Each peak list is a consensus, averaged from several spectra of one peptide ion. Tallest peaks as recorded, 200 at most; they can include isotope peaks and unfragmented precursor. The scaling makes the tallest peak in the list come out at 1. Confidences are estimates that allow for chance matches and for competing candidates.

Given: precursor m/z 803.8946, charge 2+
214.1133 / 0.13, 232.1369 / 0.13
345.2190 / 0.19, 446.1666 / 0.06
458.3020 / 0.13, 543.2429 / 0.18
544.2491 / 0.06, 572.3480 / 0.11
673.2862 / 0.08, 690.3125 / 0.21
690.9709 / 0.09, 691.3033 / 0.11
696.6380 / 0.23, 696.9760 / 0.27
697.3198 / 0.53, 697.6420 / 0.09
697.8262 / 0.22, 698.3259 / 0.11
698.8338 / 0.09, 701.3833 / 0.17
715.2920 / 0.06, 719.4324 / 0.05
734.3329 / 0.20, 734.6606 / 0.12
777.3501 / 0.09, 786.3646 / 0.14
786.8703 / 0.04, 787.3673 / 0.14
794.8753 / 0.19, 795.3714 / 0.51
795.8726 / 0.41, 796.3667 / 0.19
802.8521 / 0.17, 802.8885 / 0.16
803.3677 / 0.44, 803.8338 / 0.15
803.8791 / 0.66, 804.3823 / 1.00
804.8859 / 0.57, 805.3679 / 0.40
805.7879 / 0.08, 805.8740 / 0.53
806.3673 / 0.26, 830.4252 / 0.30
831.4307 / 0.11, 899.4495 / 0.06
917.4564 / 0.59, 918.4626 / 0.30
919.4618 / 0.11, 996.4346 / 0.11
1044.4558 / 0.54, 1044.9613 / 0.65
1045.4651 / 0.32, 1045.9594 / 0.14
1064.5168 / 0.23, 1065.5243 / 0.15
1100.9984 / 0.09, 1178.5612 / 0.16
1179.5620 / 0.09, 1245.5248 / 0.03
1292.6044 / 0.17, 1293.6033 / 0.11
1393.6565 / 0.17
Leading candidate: NVTNNFSEENILGR - 0.99
Mods: none; Theoretical neutral mass: 1605.7747 Da; Intensity explained: 60%; Residues whose order the peaks leave open: N1-V2, G13-R14
Annotation: 214.1133 (b2), 232.1369 (y2), 345.2190 (y3), 458.3020 (y4), 543.2429 (b5), 544.2491 (b5 13C), 572.3480 (y5), 673.2862 (b6-NH3), 690.3125 (b6), 697.3198 (y12^2), 697.8262 (y12^2 13C), 698.3259 (y12^2 13C2), 698.8338 (y12^2 13C3), 701.3833 (y6), 777.3501 (b7), 794.8753 (precursor-H2O^2), 795.3714 (precursor-NH3^2), 795.8726 (precursor-NH3^2 13C), 796.3667 (precursor-NH3^2 13C2), 803.8791 (precursor^2), 804.3823 (precursor^2 13C), 804.8859 (precursor^2 13C2), 830.4252 (y7), 831.4307 (y7 13C), 899.4495 (y8-H2O), 917.4564 (y8), 918.4626 (y8 13C), 919.4618 (y8 13C2), 1064.5168 (y9), 1065.5243 (y9 13C), 1178.5612 (y10), 1179.5620 (y10 13C), 1245.5248 (b11-NH3), 1292.6044 (y11), 1293.6033 (y11 13C), 1393.6565 (y12)

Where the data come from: Organism of origin: Zea mays. Frag. method: CID.